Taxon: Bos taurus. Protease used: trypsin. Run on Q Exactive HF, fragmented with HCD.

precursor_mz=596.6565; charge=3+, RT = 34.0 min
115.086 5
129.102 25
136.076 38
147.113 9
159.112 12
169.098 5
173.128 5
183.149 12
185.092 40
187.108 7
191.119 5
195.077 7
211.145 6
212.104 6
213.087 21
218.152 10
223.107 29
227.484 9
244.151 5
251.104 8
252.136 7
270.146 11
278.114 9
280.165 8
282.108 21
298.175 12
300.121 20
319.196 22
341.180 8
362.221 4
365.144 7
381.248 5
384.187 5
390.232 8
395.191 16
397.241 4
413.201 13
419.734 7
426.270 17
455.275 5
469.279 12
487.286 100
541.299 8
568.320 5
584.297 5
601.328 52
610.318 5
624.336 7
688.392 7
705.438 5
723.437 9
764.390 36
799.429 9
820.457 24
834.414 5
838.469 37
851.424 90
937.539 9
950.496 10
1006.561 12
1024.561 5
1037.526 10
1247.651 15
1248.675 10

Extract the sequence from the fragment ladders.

The precursor ion at m/z 596.6565 carries charge 3+, so its neutral mass is 1786.948 Da.

With water plus a proton (19.018) as the starting point, the y ladder from the C-terminus reads:
y1 147.113: +128.095 = K
y2 218.152: +71.039 = A
y3 319.196: +101.044 = T
y4 390.232: +71.036 = A
y5 487.286: +97.054 = P
y6 601.328: +114.042 = N
y7 764.390: +163.062 = Y
y8 851.424: +87.034 = S
y9 950.496: +99.072 = V
y10 1037.526: +87.030 = S
y12 1247.651: +210.125 = a gap that may be L/I + P (this step gives no order)
Whole peptide (MH+) minus the last y ion: 540.30 = unidentified residues

b series | from N-terminus | start H+ (1.007):
b2 213.087: +212.080 = a gap that may be D + P (this step gives no order)
b3 300.121: +87.034 = S
b4 413.201: +113.080 = L/I
b5 541.299: +128.098 = K
b(n) 838.469: +297.170 = unidentified residues
b(n) 937.539: +99.070 = V
b(n) 1024.561: +87.022 = S

From these steps alone: <gap 212.080>SLK<gap 210.125>SVSYNPATAK. Any L could be I.

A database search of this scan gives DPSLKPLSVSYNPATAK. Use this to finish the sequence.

The gap of 212.080 is DP, calculated 212.080.
The gap of 210.125 is PL, calculated 210.137.
Peptide mass: 1786.947 Da (calculated).

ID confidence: 99%
Ion assignments:
147.113,y_1
218.152,y_2
319.196,y_3
390.232,y_4
487.286,y_5
244.151,y_5^2
601.328,y_6
764.390,y_7
851.424,y_8
950.496,y_9
1037.526,y_10
1247.651,y_12
624.336,y_12^2
688.392,y_13^2
213.087,b_2
300.121,b_3
413.201,b_4
541.299,b_5
838.469,b_8
419.734,b_8^2
937.539,b_9
469.279,b_9^2
1024.561,b_10
129.102,y_1-H2O
187.108,y_4-NH3^2
584.297,y_6-NH3
834.414,y_8-NH3
195.077,b_2-H2O
282.108,b_3-H2O
395.191,b_4-H2O
820.457,b_8-H2O
1006.561,b_10-H2O
185.092,a_2
169.098,int(PA)
183.149,int(PL-CO)
211.145,int(PL)
212.104,int(NP)
223.107,int(SY-CO)
251.104,int(SY)
252.136,int(PAT-H2O)
270.146,int(PAT)
278.114,int(YN)
280.165,int(PSL-H2O)
298.175,int(PSL)
341.180,int(PATA)
365.144,int(SYN)
384.187,int(NPAT)
426.270,int(PSLK)
136.076,immonium Y